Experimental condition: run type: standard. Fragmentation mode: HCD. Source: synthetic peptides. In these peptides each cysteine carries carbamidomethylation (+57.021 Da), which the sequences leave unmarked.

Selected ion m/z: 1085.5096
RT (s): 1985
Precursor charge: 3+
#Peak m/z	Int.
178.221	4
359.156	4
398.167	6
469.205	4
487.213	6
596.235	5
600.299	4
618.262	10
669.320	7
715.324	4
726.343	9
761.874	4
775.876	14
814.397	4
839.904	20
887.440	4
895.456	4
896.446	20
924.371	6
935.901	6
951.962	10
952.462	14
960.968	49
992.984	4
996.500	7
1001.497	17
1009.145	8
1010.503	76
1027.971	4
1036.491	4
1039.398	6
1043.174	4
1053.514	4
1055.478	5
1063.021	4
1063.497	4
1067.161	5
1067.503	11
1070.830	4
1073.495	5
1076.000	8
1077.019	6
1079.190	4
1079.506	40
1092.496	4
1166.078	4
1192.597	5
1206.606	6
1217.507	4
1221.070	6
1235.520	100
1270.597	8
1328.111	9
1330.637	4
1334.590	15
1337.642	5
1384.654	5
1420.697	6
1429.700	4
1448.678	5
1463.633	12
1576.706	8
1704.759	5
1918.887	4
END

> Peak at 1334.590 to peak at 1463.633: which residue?
The separation is 129.043, consistent with glutamate (E) at residue mass 129.043.

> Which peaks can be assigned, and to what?
y5 at 596.235, y8 at 924.371, y9 at 1039.398, y11 at 1235.520, y11++ at 618.262, y12 at 1334.590, y13 at 1463.633, y14 at 1576.706, y15 at 1704.759, y18++ at 1027.971, y19++ at 1092.496, y21++ at 1221.070, y22++ at 1270.597, y23++ at 1328.111, y24++ at 1384.654, y26++ at 1448.678, b3 at 359.156, b5 at 487.213, b6 at 600.299, b7 at 715.324, b8 at 814.397, b12 at 1337.642, b12++ at 669.320, b13++ at 726.343, b14++ at 775.876, b15++ at 839.904, b16++ at 896.446, b17++ at 960.968, b18++ at 1010.503, b21++ at 1166.078, y11-H2O at 1217.507, b4-H2O at 398.167, b5-H2O at 469.205, b10-H2O at 1053.514, b16-H2O++ at 887.440, b17-H2O++ at 951.962, b17-NH3++ at 952.462, b18-H2O++ at 1001.497, p-H2O+++ at 1079.506

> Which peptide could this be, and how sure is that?
ETQGALDVKEEHNVQLEVPVDQAESSCDK
ID confidence: 0.99

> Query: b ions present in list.
b3, b5, b6, b7, b8, b12, b13, b14, b15, b16, b17, b18 and b21.

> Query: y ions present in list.
y5, y8, y9, y11, y12, y13, y14, y15, y18, y19, y21, y22, y23, y24 and y26.

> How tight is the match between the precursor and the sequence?
A theoretical m/z of 1085.5088 puts the error at +0.8 ppm.

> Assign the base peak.
That's y11 at m/z 1235.520, in other words the last 11 residues (PVDQAESSCDK), charge 1+.